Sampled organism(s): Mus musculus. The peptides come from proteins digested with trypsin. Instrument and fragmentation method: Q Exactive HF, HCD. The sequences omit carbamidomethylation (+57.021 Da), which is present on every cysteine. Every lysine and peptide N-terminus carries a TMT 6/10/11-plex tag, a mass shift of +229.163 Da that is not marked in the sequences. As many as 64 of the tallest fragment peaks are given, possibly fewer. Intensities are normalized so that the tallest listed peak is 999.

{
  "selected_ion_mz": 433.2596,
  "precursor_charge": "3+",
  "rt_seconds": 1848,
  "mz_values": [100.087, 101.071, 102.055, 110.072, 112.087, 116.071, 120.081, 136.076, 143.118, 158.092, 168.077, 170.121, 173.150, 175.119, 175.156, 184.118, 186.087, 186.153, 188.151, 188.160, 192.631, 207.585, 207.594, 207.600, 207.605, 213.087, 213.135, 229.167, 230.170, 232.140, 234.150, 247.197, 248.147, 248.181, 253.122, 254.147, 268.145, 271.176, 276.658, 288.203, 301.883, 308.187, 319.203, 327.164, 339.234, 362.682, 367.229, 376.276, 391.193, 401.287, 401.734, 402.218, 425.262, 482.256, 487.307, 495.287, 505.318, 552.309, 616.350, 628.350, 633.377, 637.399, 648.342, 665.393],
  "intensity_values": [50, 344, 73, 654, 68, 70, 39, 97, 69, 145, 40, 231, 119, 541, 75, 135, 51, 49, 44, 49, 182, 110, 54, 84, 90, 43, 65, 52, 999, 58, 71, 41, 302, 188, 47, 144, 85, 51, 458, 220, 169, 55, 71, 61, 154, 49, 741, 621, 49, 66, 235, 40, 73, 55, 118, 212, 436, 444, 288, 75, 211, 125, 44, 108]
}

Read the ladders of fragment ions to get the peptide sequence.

For the precursor at m/z 433.2596 in charge state 3+, the neutral mass is 1296.757 Da.

y ladder from the C-terminus, baseline water + proton = 19.018:
y1 376.276: +357.258 = K(+229.16)
y2 505.318: +129.042 = E
y3 633.377: +128.059 = Q
From the end of the y ladder to the whole peptide (MH+): 664.39 = an open gap

Here is the b series, read from the N-terminus and starting from a proton (1.007):
b1 367.229: +366.222 = H with the terminal +229.16
b2 495.287: +128.058 = Q
b3 552.309: +57.022 = G
b4 665.393: +113.084 = L/I
Gap between the last b ion and the whole peptide (MH+, less water): 614.36 = an open gap

Match = HQGLQEK, mass (calc.) = 1296.756 Da. The masses do not tell L from I, so that choice is not read from the ladders.

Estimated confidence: 98%
Peak assignments: 376.276 y1 | 505.318 y2 | 633.377 y3 | 367.229 b1 | 184.118 b1 2+ | 495.287 b2 | 248.147 b2 2+ | 552.309 b3 | 276.658 b3 2+ | 665.393 b4 | 487.307 y2-H2O | 616.350 y3-NH3 | 308.187 y3-H2O 2+ | 268.145 b3-NH3 2+ | 339.234 a1 | 637.399 a4 | 158.092 QG-CO internal | 186.087 QG internal | 101.071 Q immonium | 102.055 E immonium | 110.072 H immonium | 230.170 cleaved tag